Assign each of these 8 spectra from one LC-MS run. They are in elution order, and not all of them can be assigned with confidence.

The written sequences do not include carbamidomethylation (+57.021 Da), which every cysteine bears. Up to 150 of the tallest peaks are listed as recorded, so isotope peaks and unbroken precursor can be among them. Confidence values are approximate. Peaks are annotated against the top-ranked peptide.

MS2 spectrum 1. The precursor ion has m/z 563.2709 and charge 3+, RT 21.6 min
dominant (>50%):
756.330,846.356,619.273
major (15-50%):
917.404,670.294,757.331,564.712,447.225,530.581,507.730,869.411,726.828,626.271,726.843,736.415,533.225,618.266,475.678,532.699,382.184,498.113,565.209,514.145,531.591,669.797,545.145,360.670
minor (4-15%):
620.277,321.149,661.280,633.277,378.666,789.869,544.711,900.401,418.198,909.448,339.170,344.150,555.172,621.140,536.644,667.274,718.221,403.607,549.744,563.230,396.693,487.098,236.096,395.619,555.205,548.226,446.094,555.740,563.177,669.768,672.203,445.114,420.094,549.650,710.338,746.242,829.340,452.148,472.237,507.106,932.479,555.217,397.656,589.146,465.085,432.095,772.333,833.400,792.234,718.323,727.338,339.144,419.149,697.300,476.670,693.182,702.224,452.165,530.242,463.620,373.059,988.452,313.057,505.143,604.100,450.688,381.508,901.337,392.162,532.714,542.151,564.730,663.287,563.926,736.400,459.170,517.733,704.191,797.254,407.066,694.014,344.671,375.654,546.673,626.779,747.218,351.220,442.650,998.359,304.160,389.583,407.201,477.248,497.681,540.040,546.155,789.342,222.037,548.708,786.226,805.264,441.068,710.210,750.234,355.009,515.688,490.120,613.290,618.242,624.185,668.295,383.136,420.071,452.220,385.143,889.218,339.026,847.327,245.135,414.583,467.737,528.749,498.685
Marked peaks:
ion	m/z
y(4)	447.225
y(6)	619.273
y(7)	756.330
y(7)^2	378.666
y(8)	869.411
y(11)^2	626.271
y(12)^2	669.797
y(14)^3	530.242
b(6)^2	344.671
b(8)	932.479
y(12)-17^2	661.280
y(6) iso1	620.277
y(11)^2 iso1	626.779
y(7) iso1	757.331
Top candidate: VHLSHNMLHGDGTNR
Match probability: 0.65
Other possibilities: none close

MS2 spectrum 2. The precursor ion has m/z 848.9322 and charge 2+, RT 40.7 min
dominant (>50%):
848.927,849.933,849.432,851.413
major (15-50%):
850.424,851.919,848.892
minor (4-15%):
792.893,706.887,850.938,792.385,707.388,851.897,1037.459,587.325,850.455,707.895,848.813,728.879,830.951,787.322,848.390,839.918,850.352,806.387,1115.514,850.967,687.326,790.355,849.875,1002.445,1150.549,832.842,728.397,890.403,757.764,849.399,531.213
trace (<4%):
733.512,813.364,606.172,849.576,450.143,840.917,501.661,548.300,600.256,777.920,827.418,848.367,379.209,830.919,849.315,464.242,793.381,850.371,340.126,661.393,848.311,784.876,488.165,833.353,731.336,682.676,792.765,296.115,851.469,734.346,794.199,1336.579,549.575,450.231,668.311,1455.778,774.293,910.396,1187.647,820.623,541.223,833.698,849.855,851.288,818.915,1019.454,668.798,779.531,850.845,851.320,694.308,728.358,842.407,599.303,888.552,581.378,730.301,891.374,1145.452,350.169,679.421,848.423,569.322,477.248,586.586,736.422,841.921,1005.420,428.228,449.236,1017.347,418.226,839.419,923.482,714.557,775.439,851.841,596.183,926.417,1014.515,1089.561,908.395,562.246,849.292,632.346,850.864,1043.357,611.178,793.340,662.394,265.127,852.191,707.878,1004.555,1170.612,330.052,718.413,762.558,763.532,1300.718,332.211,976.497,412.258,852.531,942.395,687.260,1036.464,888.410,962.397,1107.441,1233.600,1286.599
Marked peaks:
ion	m/z
y(4)	449.236
y(7)	694.308
y(9)	908.395
y(10)	1036.464
y(12)	1286.599
y(13)^2	687.326
y(15)^2	792.385
b(6)	661.393
y(9)-18	890.403
y(9)-17	891.374
parent-18^2	839.918
parent^2	848.927
b(6) iso1	662.394
y(15)^2 iso1	792.893
Top candidate: IPLSHLQVDGGMTSNK
Match probability: 0.40
Other possibilities: none close

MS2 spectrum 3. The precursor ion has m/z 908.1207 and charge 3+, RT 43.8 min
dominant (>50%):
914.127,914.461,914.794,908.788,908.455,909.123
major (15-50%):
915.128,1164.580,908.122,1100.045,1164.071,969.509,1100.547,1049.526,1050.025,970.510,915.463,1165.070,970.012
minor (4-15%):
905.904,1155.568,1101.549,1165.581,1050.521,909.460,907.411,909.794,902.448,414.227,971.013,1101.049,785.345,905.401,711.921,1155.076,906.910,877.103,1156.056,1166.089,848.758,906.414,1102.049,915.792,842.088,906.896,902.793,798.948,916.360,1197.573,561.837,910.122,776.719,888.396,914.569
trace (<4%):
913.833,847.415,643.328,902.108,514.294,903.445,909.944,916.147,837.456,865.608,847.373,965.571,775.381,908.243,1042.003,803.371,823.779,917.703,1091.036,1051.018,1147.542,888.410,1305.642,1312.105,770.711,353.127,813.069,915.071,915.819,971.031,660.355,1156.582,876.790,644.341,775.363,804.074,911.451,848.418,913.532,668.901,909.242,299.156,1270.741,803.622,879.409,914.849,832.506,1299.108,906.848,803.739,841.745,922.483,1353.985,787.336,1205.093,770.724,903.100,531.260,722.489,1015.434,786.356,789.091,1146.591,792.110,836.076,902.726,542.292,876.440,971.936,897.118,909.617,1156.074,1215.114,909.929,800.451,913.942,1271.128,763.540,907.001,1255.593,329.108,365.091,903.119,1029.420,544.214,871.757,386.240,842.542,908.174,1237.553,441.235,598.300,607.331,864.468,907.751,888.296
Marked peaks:
ion	m/z
y(7)^2	386.240
y(9)	965.571
y(13)^2	711.921
y(15)^2	798.948
y(18)^2	969.509
y(19)^2	1049.526
y(20)^2	1091.036
y(21)^2	1155.076
b(4)	414.227
b(5)	542.292
b(7)	785.345
b(16)^2	879.409
b(6)-18	607.331
a(5)	514.294
parent-18^3	902.108
parent-17^3	902.448
parent^3	908.122
b(7) iso1	786.356
parent^3 iso1	908.455
parent^3 iso2	908.788
parent^3 iso3	909.123
y(18)^2 iso1	970.012
y(18)^2 iso2	970.510
y(18)^2 iso3	971.013
y(19)^2 iso1	1050.025
y(19)^2 iso2	1050.521
y(19)^2 iso3	1051.018
y(21)^2 iso1	1155.568
y(21)^2 iso2	1156.074
y(21)^2 iso3	1156.582
Top candidate: ISNVQT[Dehydrated]CPDESSSTLRPPTTLPALR
Match probability: 0.30
Other possibilities: IS[Dehydrated]NVQTCPDESSSTLRPPTTLPALR, probability 0.05

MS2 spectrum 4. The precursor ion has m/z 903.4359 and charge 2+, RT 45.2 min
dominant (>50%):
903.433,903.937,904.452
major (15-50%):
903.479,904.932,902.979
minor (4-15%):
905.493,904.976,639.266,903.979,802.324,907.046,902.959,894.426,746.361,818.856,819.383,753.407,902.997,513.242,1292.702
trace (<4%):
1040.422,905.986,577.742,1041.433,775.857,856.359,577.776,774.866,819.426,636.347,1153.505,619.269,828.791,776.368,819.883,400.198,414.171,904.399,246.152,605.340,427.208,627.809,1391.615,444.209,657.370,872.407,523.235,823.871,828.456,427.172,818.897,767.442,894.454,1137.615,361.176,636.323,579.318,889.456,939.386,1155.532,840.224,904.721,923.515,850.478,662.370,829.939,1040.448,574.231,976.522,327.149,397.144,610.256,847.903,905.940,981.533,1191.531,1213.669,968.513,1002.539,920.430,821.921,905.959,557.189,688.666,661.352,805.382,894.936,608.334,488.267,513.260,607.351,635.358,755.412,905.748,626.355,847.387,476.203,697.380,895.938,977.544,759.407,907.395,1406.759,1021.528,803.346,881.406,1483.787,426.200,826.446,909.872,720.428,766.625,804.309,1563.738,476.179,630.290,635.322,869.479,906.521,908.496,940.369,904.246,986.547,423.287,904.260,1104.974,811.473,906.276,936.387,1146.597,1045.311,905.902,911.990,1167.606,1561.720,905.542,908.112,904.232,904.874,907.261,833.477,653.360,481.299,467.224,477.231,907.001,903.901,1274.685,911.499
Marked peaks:
ion	m/z
y(2)	246.152
y(3)	361.176
y(4)	476.203
y(5)	639.266
y(6)	802.324
y(7)	939.386
y(8)	1040.448
y(9)	1153.505
y(12)^2	746.361
y(13)^2	774.866
b(7)	653.360
b(11)	1167.606
b(6)-17	523.235
b(7)-17	636.323
b(10)-18	986.547
parent-18^2	894.426
parent^2	903.433
parent-18^2 iso1	894.936
parent^2 iso1	903.937
Top candidate: IGSGPQLLTHYYDDAR
Match probability: 0.99
Other possibilities: none close
Molecular formula: C80H120N22O26 | Explained intensity: 37% | Bond coverage: 10 of 15

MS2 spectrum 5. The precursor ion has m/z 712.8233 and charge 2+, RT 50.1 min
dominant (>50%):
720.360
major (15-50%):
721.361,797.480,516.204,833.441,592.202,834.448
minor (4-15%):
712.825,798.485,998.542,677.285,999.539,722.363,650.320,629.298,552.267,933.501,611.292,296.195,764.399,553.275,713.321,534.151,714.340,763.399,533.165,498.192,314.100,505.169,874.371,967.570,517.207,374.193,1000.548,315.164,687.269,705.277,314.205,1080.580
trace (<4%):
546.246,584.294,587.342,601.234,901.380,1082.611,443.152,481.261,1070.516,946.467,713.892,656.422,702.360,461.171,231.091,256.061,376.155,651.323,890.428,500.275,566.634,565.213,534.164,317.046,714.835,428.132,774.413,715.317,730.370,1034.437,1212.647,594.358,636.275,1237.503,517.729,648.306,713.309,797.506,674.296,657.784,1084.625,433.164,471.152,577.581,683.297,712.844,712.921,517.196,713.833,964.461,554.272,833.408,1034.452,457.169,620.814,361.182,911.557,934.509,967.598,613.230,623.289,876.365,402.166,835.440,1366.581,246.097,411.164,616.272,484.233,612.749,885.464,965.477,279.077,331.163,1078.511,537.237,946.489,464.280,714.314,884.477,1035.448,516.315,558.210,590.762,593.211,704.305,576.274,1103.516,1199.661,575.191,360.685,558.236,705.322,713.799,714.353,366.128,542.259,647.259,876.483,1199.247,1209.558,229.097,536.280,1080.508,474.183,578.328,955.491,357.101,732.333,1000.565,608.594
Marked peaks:
ion	m/z
y(4)	552.267
y(6)	720.360
y(6)^2	360.685
y(7)	833.441
b(3)	314.100
b(4)	461.171
b(5)	592.202
b(6)	705.277
y(6)-18	702.360
y(8)-18	946.489
y(10)-17	1209.558
b(4)-18	443.152
b(6)-18	687.269
a(6)	677.285
parent-17^2	704.305
parent^2	712.825
y(6) iso1	721.361
y(6) iso2	722.363
y(7) iso1	834.448
Top candidate: S[Dehydrated]EDFMLPAYVDR
Match probability: 0.15
Other possibilities: SE[Dehydrated]DFMLPAYVDR, probability 0.10; SED[Dehydrated]FMLPAYVDR, probability 0.10

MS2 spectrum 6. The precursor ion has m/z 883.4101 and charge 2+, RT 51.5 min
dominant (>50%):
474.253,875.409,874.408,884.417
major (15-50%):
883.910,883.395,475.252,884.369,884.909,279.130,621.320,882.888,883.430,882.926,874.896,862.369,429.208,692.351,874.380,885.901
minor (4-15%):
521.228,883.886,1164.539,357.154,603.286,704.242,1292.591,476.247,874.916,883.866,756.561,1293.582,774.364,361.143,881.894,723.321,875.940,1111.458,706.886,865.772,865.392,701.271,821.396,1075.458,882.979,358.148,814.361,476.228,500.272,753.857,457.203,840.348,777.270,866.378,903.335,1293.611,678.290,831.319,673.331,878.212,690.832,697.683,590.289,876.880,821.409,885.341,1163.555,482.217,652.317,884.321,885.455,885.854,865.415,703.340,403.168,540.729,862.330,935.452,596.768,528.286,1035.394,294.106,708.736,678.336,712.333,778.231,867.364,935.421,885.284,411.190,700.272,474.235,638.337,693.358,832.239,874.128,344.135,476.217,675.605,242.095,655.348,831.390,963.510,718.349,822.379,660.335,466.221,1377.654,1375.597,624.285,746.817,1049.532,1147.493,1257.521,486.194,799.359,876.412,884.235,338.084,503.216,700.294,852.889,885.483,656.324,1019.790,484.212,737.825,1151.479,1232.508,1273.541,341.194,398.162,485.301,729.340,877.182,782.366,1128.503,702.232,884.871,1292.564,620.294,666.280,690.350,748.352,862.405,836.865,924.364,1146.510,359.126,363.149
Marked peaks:
ion	m/z
y(4)	474.253
y(5)	621.320
y(6)	692.351
y(7)	821.409
y(8)	935.452
y(10)	1163.555
y(12)^2	703.340
y(13)^2	753.857
b(4)	474.235
b(5)	603.286
b(7)	831.390
b(11)	1292.591
y(10)-17	1146.510
b(2)-18	242.095
b(4)-17	457.203
b(6)-18	700.294
b(6)-17	701.271
b(7)-17	814.361
b(10)-17	1128.503
parent-18^2	874.408
parent-17^2	874.896
y(4) iso1	475.252
y(6) iso1	693.358
parent-18^2 iso1	874.916
Top candidate: QMTIEDLNEAFPETK
Match probability: 0.99
Other possibilities: none close
Molecular formula: C76H120N18O28S | Explained intensity: 24% | Bond coverage: 9 of 14

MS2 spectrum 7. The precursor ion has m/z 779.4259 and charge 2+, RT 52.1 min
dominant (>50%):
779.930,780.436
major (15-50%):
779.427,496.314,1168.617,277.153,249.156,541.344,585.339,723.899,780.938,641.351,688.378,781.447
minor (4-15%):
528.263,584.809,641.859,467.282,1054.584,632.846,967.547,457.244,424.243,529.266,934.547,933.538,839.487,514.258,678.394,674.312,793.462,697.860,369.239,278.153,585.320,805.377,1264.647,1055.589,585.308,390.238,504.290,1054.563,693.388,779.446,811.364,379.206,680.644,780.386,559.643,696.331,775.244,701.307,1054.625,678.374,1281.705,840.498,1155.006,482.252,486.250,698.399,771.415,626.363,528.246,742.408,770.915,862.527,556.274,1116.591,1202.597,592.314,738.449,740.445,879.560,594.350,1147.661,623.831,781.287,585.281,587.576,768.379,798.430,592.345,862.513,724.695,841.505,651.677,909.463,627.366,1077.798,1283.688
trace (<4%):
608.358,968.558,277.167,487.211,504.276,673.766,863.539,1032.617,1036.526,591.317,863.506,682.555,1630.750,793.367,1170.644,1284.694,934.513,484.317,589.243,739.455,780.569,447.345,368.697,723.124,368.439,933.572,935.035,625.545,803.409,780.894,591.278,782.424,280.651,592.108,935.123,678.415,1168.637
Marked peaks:
ion	m/z
y(4)	496.314
y(6)	738.449
y(7)	839.487
y(8)	967.547
y(9)	1054.584
y(10)	1168.617
y(10)^2	584.809
y(11)	1281.705
y(11)^2	641.351
b(2)	277.153
b(3)	390.238
b(4)	504.276
b(5)	591.317
y(11)-17^2	632.846
b(12)-17^2	697.860
a(2)	249.156
parent-17^2	770.915
parent^2	779.427
b(2) iso1	278.153
y(10)^2 iso1	585.308
y(6) iso1	739.455
parent-17^2 iso1	771.415
y(8) iso1	968.558
y(9) iso1	1055.589
Top candidate: YLINSQTIEHIVK
Match probability: 0.99
Other possibilities: none close
Molecular formula: C71H116N18O21 | Explained intensity: 27% | Bond coverage: 7 of 12

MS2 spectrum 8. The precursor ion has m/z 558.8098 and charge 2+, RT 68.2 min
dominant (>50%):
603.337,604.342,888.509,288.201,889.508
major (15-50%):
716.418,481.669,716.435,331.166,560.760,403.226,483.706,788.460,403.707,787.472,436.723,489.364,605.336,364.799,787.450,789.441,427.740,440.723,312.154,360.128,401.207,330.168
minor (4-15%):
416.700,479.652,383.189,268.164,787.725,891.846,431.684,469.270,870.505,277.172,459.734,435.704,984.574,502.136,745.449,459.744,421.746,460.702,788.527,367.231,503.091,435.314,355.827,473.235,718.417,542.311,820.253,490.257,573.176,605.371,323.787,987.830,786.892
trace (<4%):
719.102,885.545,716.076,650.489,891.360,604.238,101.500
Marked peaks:
ion	m/z
y(2)	288.201
y(3)	403.226
y(4)	490.257
y(5)	603.337
y(6)	716.435
y(7)	787.472
y(8)	888.509
b(3)	330.168
b(4)	401.207
y(4)-17	473.235
y(8)-18	870.505
y(9)-17	984.574
b(3)-18	312.154
b(4)-18	383.189
y(5) iso1	604.342
y(8) iso1	889.508
Top candidate: DLTAIISDLR
Match probability: 0.99
Other possibilities: none close
Molecular formula: C48H85N13O17 | Explained intensity: 44% | Bond coverage: 7 of 9

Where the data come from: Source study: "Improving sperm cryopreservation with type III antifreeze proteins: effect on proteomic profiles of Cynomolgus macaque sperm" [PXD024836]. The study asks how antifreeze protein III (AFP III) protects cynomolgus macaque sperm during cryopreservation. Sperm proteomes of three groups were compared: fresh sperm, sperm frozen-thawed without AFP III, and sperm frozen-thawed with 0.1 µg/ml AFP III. Cleavage enzyme: trypsin. Data were collected on timsTOF Pro.